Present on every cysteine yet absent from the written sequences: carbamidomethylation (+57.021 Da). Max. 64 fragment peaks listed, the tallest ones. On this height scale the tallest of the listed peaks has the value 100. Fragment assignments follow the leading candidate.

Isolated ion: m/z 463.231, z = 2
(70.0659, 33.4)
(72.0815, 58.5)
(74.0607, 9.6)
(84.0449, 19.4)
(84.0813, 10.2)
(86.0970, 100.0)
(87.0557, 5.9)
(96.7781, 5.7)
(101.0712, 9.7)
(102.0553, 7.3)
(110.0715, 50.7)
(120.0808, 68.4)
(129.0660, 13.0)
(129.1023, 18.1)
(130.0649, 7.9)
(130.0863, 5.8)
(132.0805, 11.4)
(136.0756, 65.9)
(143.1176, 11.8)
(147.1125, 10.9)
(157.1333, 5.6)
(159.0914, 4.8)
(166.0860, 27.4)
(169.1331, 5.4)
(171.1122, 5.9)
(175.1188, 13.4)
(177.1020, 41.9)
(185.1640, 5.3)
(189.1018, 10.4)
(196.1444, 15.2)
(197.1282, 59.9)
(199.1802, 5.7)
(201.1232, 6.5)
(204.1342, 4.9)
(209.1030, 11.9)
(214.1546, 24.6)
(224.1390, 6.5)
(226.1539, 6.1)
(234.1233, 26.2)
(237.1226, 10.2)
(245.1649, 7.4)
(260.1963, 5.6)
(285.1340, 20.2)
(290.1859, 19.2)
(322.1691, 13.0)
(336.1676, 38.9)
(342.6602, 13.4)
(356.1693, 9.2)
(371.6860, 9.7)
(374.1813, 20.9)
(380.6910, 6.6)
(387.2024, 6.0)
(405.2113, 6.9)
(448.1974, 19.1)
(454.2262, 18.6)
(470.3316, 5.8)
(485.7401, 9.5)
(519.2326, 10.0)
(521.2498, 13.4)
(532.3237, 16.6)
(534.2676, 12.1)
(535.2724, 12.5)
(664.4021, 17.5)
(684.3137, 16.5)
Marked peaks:
- 166.0860: y1 +F
- 237.1226: y2 +A
- 374.1813: y3 +H
- 521.2498: y4 +F
- 684.3137: y5 +Y
- 342.6602: y5^2
- 405.2113: b3 +QIY
- 380.6910: b6^2 +FHA
- 356.1693: y3-18
- 224.1390: b2-18
- 387.2024: b3-18
- 534.2676: b4-18
- 336.1676: b5-18^2
- 371.6860: b6-18^2
- 101.0712: a1
- 214.1546: a2
- 454.2262: precursor-18^2
- 209.1030: internal-HA
- 285.1340: internal-FH
- 448.1974: internal-YFH
- 519.2326: internal-YFHA
- 84.0449: Q-17 immonium
- 86.0970: L/I immonium
- 110.0715: H immonium
- 120.0808: F immonium
- 136.0756: Y immonium
Likeliest peptide: QIYFHAF
Match probability: 98%
Also possible: none in contention
Molecular formula: C47H60N10O10 | Bond coverage: 5 of 6 | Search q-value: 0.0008 | Cleavage: one end was not made by the enzyme | Order not fixed by the main ion series: Q1-I2

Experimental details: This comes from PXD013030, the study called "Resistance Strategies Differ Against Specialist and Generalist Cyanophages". Conditions of this sample: organism: Synechococcus; treatment: cyanophage infection. Enzyme: trypsin. Acquired on Q Exactive with HCD.